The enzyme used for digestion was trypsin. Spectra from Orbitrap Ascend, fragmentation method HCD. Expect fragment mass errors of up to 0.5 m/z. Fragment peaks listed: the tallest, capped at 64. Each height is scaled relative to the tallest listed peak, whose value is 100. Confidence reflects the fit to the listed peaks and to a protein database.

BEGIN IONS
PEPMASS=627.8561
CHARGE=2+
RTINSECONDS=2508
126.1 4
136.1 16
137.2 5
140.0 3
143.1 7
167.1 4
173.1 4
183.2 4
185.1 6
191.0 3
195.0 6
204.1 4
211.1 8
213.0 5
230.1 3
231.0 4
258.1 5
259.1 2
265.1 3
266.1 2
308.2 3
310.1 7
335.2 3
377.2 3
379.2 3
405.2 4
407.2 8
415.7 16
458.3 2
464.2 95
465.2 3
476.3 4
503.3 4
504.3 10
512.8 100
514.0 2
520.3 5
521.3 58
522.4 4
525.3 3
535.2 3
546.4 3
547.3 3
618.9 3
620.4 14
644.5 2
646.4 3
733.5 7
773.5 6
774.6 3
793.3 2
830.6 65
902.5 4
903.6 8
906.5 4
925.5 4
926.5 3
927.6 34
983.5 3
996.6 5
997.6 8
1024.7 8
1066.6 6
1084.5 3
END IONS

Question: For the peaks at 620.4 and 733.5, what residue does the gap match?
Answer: The gap amounts to 113.1; the matching residue is leucine or isoleucine (L/I) at residue mass 113.1.

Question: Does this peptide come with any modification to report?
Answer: Yes - a heavy SILAC label on R12.

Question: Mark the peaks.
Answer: 185.1: y1; 521.3: y5; 620.4: y6; 733.5: y7; 830.6: y8; 415.7: y8++; 927.6: y9; 464.2: y9++; 1024.7: y10; 512.8: y10++; 231.0: b2; 167.1: y1-H2O; 213.0: b2-H2O; 504.3: b5-H2O or y5-NH3; 618.9: parent-H2O++

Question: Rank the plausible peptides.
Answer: ETPPPLVPPAAR(+10) (near certain)